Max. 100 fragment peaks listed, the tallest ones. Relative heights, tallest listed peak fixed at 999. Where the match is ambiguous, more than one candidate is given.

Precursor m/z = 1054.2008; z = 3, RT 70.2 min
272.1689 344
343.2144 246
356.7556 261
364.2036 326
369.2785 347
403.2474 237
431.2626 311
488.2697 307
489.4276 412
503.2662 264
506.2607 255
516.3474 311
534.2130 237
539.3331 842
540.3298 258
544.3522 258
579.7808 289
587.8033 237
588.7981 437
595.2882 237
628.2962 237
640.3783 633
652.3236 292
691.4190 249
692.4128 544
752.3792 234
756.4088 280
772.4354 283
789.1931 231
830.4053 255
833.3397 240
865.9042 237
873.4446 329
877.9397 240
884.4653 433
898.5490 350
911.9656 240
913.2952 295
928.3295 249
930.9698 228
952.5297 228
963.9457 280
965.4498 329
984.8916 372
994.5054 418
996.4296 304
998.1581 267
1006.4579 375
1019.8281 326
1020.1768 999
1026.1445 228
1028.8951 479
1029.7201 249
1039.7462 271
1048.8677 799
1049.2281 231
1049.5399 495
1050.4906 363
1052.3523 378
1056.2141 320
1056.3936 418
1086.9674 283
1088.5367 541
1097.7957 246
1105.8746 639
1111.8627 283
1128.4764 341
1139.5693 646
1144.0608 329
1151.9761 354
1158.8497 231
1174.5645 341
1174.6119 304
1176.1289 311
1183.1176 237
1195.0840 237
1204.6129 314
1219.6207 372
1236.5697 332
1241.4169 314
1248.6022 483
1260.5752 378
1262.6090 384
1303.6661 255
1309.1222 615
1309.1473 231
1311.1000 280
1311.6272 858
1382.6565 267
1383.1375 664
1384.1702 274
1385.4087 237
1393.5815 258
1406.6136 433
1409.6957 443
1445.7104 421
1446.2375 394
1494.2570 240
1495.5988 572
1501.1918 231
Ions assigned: 272.17 y2+ +PR, 343.21 y3+ +A, 539.33 y5+ +PV, 640.38 y6+ +T, 506.26 y9++ +QQD, 1174.56 y10+ +Y, 587.80 y10++, 1309.12 y21++, 1382.66 y22++ +F, 544.35 b5+, 691.42 b6+ +F, 1139.57 b18++, 1311.63 b21++ +QDT, 1409.70 b23++ +PV, 994.51 y9-NH3+, 1195.08 b19-NH3++
Suggested sequence: LGLLFFPYLHQDWEVQYQQDTPVAPR
Probability correct: 90%
Other possibilities: none in contention
PTMs: none
Matched intensity: 20%
Bonds covered: 10 of 25
Species: Homo sapiens
Measured neutral mass: 3159.581 Da

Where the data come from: Source species: Homo sapiens. Recorded for this sample: strain: FreeStyle 293-F; material: cells; treatment: vehicle (DMSO); time: 10 min. Peptides were produced with trypsin as the protease.